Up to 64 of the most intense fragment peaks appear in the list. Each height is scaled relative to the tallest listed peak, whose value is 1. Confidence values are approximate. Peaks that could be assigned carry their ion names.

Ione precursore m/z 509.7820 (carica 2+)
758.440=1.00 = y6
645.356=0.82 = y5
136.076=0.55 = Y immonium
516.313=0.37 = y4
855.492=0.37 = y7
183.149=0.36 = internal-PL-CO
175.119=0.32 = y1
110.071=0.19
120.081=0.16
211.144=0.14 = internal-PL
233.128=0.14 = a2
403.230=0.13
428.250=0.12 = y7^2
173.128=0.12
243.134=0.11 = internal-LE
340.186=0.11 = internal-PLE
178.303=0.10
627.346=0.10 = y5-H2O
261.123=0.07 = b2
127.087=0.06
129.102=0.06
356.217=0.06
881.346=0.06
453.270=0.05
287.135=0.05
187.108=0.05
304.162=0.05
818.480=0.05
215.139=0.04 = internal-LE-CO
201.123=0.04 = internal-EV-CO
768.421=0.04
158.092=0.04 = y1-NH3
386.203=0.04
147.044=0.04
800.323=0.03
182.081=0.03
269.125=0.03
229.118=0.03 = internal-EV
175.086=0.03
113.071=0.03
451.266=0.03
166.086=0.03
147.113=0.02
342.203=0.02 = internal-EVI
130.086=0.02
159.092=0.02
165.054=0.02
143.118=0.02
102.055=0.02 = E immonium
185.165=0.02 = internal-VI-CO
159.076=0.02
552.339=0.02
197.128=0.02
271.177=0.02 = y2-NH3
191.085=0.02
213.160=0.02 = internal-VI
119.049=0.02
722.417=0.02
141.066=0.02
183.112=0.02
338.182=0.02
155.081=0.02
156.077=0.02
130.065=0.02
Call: YPLEEVIR, tentative, 55% or PYLEEVIR, doubtful, 15% or something unlisted, doubtful, 30%
The order of two neighbouring residues is in doubt.
Observed mass: 1017.549 Da

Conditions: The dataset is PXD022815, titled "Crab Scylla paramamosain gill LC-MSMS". Organism(s): Scylla paramamosain. Label-free proteomics of mud crab gills to study responses to low (5 ppt) and high (33 ppt) salinity compared with 25 ppt control, after 6 hours and 10 days of exposure. Three individuals per group were sampled. The sample was digested using trypsin. Spectra were recorded on Orbitrap Fusion Lumos using HCD fragmentation.